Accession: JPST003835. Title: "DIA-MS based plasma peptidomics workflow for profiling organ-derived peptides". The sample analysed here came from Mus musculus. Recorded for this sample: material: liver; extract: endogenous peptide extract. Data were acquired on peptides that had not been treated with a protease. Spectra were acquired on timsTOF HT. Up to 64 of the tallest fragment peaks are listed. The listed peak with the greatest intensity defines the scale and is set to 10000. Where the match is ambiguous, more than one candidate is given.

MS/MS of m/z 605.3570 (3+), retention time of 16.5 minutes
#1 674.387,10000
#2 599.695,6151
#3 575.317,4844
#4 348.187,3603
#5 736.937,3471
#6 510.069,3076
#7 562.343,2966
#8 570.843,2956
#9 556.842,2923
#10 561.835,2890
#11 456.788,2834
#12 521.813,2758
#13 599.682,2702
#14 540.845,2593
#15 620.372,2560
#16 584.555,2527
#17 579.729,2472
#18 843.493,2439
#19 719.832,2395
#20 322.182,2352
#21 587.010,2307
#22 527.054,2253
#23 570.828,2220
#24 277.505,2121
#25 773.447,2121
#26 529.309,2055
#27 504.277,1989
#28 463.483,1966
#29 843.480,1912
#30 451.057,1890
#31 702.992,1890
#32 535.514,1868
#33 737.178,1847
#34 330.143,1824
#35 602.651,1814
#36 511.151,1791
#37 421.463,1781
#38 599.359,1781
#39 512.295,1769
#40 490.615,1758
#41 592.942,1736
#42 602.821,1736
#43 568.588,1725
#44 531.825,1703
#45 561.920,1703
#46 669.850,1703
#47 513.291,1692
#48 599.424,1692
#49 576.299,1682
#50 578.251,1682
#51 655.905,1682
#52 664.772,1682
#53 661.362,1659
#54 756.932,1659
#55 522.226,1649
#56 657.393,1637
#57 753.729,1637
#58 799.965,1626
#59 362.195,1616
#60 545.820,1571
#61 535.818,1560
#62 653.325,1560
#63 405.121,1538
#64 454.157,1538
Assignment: KSQGKVLQATVVAVGSGGK
Probability correct: 0.90
Next best: n/a
Modified residues: none; Mass error: +3.9 ppm
Fragment annotation:
- 348.187: y4
- 504.277: y6
- 575.317: y7
- 674.387: y8
- 773.447: y9
- 799.965: y17++
- 843.480: y18++
- 529.309: b5
- 570.843: b11++
- 620.372: b12++
- 655.905: b13++
- 512.295: b10-H2O++
- 561.835: b11-H2O++
- 599.359: prec-H2O+++
- 599.682: prec-NH3+++